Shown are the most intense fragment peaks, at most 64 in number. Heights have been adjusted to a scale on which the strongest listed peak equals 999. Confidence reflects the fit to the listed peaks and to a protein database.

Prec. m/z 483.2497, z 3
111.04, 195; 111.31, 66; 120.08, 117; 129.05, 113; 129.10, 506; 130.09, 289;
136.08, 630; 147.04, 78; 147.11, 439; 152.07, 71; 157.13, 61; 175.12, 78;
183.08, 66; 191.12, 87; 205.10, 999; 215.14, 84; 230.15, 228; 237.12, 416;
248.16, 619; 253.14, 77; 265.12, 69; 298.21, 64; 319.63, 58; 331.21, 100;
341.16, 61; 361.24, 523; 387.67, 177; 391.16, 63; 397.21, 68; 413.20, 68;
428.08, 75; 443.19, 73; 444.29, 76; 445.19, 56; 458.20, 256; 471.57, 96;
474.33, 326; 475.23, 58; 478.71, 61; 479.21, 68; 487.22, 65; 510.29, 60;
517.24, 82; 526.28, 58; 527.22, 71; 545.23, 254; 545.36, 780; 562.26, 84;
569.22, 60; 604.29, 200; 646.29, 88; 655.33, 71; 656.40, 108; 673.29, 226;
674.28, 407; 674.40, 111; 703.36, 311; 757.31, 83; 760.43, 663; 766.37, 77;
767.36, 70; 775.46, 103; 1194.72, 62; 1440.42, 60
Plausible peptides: {"GERDSQTQ[Deamidated]AILTK": "98%"}
PTMs: deamidation on Q8 | Calculated mass: 1446.7314 Da | Matched intensity: 46% | Protein match: COP9 signalosome complex subunit 1 (GPS1, Q13098) | Location: 236-248 | Taxon: Homo sapiens | Observed mass: 1446.727 Da
Fragment ions: 129.10 (y1-H2O), 130.09 (y1-NH3), 147.11 (y1), 215.14 (int(LT)), 230.15 (y2-H2O), 248.16 (y2), 298.21 (int(AIL)), 361.24 (y3), 387.67 (b7²⁺), 443.19 (b8-H2O²⁺), 458.20 (b4), 474.33 (y4), 478.71 (b9-H2O²⁺), 479.21 (b9-H2O²⁺ M+1), 517.24 (a5), 527.22 (b5-H2O), 545.23 (b5), 545.36 (y5), 656.40 (y6-H2O), 673.29 (b6), 757.31 (b7-NH3), 775.46 (y7)

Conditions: The origin of the sample is Homo sapiens. Protein cleavage by trypsin. Fragmentation: HCD.